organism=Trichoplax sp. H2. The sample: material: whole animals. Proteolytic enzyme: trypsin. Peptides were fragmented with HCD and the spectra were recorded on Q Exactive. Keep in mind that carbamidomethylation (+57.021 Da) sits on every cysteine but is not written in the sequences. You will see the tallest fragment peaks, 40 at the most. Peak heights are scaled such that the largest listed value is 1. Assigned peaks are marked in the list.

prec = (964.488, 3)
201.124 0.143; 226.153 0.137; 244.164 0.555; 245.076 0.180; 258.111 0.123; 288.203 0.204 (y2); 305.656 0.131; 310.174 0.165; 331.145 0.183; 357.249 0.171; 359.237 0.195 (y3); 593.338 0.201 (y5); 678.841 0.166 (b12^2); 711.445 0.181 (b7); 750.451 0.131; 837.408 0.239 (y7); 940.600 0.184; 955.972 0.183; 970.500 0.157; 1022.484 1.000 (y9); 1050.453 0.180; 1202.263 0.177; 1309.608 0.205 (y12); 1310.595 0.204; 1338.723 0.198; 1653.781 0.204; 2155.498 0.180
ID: KVVLDGVECQIDILDTAGQEDYAAIR
Conf.: 90%
Could also be: nothing close
Elemental formula: C124H203N33O44S | Monoisotopic mass: 2890.4382 Da | Share of listed intensity explained: 40% | Backbone bonds with an ion: 8 of 25 | Observed mass: 2890.442 Da